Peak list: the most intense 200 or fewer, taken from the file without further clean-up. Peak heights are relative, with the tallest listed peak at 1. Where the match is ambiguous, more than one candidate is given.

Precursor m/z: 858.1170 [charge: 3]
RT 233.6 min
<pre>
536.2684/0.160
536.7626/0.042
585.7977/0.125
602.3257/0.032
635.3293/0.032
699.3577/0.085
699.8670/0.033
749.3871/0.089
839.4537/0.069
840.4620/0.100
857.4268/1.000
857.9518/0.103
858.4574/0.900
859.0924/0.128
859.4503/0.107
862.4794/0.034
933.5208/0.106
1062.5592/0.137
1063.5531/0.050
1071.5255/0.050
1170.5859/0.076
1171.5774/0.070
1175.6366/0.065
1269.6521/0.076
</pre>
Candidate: VVHHPADLSDVVQIEALFNLAER, fairly confident
Mods: none
Formula: C115H182N32O35
Precursor error: -6.0 ppm
Source protein: 3-hydroxybutyrate dehydrogenase (hbdH, Q88IC6)
Fragment ions:
536.27 b10²⁺
1062.56 y9
585.80 b11²⁺
933.52 y8
749.39 y6
699.36 b13²⁺
1170.59 b11
1269.65 b12
1175.64 y10
1071.53 b10
1063.55 y9 M+1
862.48 y7
635.33 b12²⁺
602.33 y5

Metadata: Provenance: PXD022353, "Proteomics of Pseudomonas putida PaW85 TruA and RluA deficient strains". The sample comes from Pseudomonas putida KT2440. The sample: strain: PaW85 (KT2440 isogenic); material: whole cells; genotype: wild type; medium: M9 glucose + casamino acids; time: mid-log phase. Protease used: trypsin. Recorded on LTQ Orbitrap XL.